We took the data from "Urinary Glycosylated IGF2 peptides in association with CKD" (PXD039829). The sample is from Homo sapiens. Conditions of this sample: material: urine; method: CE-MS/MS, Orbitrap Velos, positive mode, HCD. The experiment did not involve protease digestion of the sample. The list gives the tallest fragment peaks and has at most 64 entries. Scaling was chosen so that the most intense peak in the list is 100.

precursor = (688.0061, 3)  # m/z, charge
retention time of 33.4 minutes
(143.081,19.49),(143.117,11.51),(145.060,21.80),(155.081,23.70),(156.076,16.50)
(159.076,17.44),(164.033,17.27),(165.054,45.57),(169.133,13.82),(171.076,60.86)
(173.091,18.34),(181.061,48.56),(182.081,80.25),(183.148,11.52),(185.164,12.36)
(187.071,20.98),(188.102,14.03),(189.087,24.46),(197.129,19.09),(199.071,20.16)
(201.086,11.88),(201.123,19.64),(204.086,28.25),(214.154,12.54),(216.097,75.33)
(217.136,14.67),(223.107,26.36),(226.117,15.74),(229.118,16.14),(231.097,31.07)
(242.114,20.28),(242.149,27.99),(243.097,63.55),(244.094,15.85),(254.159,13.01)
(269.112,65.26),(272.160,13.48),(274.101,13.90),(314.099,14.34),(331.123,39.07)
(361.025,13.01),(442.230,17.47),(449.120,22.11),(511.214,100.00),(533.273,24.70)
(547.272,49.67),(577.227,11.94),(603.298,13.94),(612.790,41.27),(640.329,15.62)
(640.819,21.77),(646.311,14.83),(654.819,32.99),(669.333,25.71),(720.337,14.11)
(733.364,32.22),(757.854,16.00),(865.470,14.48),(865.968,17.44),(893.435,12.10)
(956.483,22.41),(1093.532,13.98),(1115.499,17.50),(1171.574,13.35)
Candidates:
1. SQDASDGLQRLHMLQISY - 90%
PTMs: none
Monoisotopic mass: 2060.9949 Da
Precursor error: +0.7 ppm
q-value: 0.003
Organism: Homo sapiens
Measured neutral mass: 2060.996 Da
Peak identities: 182.08 y1 | 216.10 b2 | 269.11 y2 | 331.12 b3 | 654.82 b12^2+ | 199.07 b2-NH3 | 646.31 b12-NH3^2+ | 314.10 b3-NH3 | 720.34 b13^2+ | 188.10 a2 | 274.10 int DAS | 1171.57 b11